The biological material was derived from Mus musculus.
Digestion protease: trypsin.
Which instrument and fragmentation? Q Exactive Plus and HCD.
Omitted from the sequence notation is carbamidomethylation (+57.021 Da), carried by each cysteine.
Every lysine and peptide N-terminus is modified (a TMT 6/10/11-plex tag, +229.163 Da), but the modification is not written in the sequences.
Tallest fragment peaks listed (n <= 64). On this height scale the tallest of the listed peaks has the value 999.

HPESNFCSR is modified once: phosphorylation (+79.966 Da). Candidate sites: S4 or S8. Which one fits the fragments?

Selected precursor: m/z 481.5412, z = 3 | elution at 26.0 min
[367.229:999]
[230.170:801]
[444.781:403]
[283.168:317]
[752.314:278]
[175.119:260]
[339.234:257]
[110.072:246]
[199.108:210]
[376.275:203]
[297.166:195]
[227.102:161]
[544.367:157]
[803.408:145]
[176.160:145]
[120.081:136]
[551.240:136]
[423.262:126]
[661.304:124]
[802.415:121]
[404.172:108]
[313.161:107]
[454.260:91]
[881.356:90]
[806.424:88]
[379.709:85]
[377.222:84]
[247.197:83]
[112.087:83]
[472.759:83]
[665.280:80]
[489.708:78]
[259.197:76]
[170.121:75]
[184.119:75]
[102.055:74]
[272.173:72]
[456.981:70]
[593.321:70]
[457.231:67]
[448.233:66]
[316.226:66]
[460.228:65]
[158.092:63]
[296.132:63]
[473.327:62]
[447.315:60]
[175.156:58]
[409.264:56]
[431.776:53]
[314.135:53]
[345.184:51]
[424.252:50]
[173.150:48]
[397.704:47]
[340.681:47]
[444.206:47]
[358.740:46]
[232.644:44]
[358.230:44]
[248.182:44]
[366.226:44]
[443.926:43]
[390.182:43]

The modification is located at S8, i.e. HPESNFCS[Phospho]R. Compatible with b4^2+ at 340.681 and b5^2+ at 397.704: S8. Not compatible: S4.

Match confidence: 99%
Fragment annotation: 367.229: b1; 230.170: intact tag; 752.314: y6-H3PO4; 175.119: y1; 339.234: a1; 110.072: imm. H; 297.166: b3^2+; 120.081: imm. F; 551.240: y4-H3PO4; 404.172: y3-H3PO4; 881.356: y7-H3PO4; 112.087: imm. R-NH3; 665.280: y5-H3PO4; 489.708: y8-H3PO4^2+; 184.119: b1^2+; 102.055: imm. E; 593.321: b3; 158.092: y1-NH3; 314.135: internal-PES; 397.704: b5^2+; 340.681: b4^2+; 232.644: b2^2+